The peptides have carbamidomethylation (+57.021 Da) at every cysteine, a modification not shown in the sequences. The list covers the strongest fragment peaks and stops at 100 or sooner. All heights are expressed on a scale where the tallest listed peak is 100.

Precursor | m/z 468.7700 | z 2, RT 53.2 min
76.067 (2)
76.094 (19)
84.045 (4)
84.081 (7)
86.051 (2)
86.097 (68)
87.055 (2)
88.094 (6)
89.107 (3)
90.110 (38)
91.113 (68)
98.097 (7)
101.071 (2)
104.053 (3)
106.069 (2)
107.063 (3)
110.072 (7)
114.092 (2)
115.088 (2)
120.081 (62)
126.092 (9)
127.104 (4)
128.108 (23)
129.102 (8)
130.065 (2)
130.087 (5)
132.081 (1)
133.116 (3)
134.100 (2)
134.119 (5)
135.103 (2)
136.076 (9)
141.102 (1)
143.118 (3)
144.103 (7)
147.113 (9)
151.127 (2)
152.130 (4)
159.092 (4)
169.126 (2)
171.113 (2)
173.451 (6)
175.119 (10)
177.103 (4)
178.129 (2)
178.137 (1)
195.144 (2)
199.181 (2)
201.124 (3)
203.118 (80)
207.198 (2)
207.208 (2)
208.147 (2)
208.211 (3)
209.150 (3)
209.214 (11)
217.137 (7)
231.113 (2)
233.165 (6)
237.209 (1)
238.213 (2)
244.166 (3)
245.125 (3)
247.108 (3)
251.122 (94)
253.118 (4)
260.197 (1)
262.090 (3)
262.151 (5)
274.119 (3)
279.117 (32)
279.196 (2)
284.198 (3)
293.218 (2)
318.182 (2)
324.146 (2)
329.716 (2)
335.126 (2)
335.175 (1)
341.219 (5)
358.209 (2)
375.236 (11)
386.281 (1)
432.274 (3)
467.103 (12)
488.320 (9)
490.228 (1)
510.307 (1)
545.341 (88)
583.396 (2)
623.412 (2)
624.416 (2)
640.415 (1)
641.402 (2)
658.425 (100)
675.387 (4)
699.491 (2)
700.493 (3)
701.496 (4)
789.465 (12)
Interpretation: FMIGLISR (prob. 99%)
Modifications: none
Precursor error: -0.9 ppm
Bonds covered: 7 of 7
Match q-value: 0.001
Measured neutral mass: 935.525 Da
Order taken from the database: none
Marked peaks:
175.119  y1
262.151  y2
375.236  y3
488.320  y4
545.341  y5
658.425  y6
329.716  y6^2
789.465  y7
279.117  b2
675.387  b6
245.125  y2-17
358.209  y3-17
640.415  y6-18
641.402  y6-17
251.122  a2
143.118  IG-28 internal
171.113  IG internal
201.124  IS internal
284.198  IGL internal
86.097  Imm-L/I
104.053  Imm-M
120.081  Imm-F

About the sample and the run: Enzyme used for proteolysis: trypsin. Data were collected with HCD fragmentation on Orbitrap Fusion Lumos.